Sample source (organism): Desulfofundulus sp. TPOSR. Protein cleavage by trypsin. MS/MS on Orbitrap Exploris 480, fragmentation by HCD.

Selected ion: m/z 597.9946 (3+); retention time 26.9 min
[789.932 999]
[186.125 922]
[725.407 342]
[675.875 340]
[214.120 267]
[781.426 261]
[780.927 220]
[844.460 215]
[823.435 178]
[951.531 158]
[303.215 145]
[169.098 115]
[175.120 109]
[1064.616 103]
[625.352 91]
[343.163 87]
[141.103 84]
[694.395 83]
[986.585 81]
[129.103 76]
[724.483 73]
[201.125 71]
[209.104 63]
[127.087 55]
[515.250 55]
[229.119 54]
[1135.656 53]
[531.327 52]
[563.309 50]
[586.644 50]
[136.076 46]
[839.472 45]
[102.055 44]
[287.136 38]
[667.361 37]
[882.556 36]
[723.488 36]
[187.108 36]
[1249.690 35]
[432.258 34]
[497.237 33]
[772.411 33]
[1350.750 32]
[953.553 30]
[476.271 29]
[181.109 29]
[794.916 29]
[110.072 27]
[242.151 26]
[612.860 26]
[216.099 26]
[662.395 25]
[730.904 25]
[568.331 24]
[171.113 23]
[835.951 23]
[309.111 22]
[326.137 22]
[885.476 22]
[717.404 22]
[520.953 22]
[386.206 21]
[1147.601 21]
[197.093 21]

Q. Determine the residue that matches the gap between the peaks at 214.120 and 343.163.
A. With a residue mass of 129.043, glutamate (E) matches the gap of 129.043.

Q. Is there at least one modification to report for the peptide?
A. Nope.

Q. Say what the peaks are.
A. 175.120 y1 | 303.215 y2 | 432.258 y3 | 531.327 y4 | 694.395 y5 | 823.435 y6 | 951.531 y7 | 476.271 y7(2+) | 1064.616 y8 | 1135.656 y9 | 568.331 y9(2+) | 1249.690 y10 | 625.352 y10(2+) | 1350.750 y11 | 675.875 y11(2+) | 725.407 y12(2+) | 789.932 y13(2+) | 839.472 y14(2+) | 214.120 b2 | 343.163 b3 | 667.361 y11-NH3(2+) | 780.927 y13-H2O(2+) | 781.426 y13-NH3(2+) | 197.093 b2-NH3 | 326.137 b3-NH3 | 186.125 a2 | 201.125 internal VT | 216.099 internal TN | 229.119 internal VE | 287.136 internal TNA | 386.206 internal VTNA | 102.055 imm. E | 136.076 imm. Y

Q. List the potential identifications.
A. NVEVTNALKEYVEKR (0.99)

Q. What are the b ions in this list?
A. b2 and b3.

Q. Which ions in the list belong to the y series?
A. y1, y2, y3, y4, y5, y6, y7, y8, y9, y10, y11, y12, y13 and y14.

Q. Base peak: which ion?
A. m/z 789.932 is assigned as y13(2+), that is, the last 13 residues (EVTNALKEYVEKR), charge 2+.